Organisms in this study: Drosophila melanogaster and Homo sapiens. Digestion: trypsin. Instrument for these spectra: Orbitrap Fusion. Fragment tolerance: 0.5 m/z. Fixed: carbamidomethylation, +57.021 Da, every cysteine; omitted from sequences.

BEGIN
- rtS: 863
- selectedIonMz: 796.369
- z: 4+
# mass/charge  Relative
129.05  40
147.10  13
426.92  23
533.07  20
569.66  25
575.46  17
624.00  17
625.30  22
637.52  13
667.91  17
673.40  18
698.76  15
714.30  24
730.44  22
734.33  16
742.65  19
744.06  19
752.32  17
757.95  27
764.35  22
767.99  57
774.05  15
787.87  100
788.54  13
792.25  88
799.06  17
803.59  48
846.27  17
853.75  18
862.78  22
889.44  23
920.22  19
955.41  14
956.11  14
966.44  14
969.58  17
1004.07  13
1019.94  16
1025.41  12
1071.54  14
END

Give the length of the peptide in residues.
A total of 29 residues.

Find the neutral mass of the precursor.
The neutral mass is 3181.447 Da, from (m/z − 1.00728) × 4.

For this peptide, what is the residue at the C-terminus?
K, that is, lysine.

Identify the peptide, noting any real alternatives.
DGDDDEKHMTEADQHLVHQEARPPGVGAK (very strong, 99%)

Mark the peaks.
129.05: y1-H2O; 147.10: y1; 426.92: y9^2+; 624.00: y12^2+; 625.30: y7; 637.52: b11^2+ or y18^3+; 714.30: y20^3+; 757.95: y21^3+; 764.35: y8-NH3; 792.25: parent-H2O^4+; 803.59: y22^3+; 846.27: y23^3+; 862.78: y16^2+ or b15^2+; 889.44: y24^3+; 920.22: y17^2+; 955.41: y18^2+; 1019.94: y19^2+; 1025.41: b9-H2O